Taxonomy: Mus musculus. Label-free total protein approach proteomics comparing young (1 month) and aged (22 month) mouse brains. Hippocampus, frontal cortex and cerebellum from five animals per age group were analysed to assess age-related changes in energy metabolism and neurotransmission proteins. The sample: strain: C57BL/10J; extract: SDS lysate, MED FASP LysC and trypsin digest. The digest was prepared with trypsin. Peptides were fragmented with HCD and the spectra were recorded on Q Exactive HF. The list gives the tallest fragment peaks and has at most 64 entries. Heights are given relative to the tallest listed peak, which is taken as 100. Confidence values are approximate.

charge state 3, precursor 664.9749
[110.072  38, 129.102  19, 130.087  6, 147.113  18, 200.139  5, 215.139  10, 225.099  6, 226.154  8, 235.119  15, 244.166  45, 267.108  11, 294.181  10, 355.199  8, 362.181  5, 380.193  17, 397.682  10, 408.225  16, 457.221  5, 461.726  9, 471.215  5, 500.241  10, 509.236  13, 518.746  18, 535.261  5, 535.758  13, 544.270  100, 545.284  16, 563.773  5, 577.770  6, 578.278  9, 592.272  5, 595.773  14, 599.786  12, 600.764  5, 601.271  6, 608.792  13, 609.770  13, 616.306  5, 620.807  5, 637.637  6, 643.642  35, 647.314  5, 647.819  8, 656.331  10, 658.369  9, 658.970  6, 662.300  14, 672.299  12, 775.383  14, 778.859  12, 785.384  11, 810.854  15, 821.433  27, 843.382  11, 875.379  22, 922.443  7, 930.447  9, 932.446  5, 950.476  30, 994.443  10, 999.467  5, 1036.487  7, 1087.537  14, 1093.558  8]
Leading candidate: [-17.0265]-QVEVRM[+15.9949]HDSHLSSDEPK
P(correct): 90%
Chemical formula: C82H129N25O31S
Error: +1.1 ppm
Matched intensity: 36%
Bond coverage: 6 of 16
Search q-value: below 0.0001
Source protein: Excitatory amino acid transporter 2 (Slc1a2, P43006)
Position in protein: 13-29
Organism: Mus musculus
Neutral mass: 1991.903 Da
Ions assigned:
[110.072  38 Imm-H, 129.102  19 y1-H2O, 130.087  6 y1-NH3, 147.113  18 y1, 200.139  5 none, 215.139  10 none, 225.099  6 none, 226.154  8 y2-H2O, 235.119  15 none, 244.166  45 y2, 267.108  11 none, 294.181  10 none, 355.199  8 y3-H2O, 362.181  5 none, 380.193  17 none, 397.682  10 none, 408.225  16 none, 457.221  5 none, 461.726  9 none, 471.215  5 none, 500.241  10 y9^2+, 509.236  13 none, 518.746  18 none, 535.261  5 none, 535.758  13 none, 544.270  100 none, 545.284  16 none, 563.773  5 none, 577.770  6 none, 578.278  9 none, 592.272  5 none, 595.773  14 none, 599.786  12 none, 600.764  5 b10-H2O^2+, 601.271  6 b10-H2O^2+ M+1, 608.792  13 none, 609.770  13 b10^2+, 616.306  5 none, 620.807  5 none, 637.637  6 none, 643.642  35 p-CH4SO^3+, 647.314  5 none, 647.819  8 none, 656.331  10 none, 658.369  9 none, 658.970  6 p-H2O^3+, 662.300  14 y6, 672.299  12 none, 775.383  14 y7, 778.859  12 none, 785.384  11 none, 810.854  15 b14^2+, 821.433  27 none, 843.382  11 none, 875.379  22 b15^2+, 922.443  7 none, 930.447  9 b8-CH4SO, 932.446  5 none, 950.476  30 none, 994.443  10 b8, 999.467  5 y9, 1036.487  7 none, 1087.537  14 none, 1093.558  8 none]
Likely interfering peptide: LEHEYIHNFK, 2+, precursor 665.33. Ions: y2 294.181, b3 380.193, y3 408.225, b4 509.236, y4 545.284, y5 658.369, b5 672.299, b6 785.384, y6 821.433, b7 922.443, y7 950.476, b8 1036.487, y8 1087.537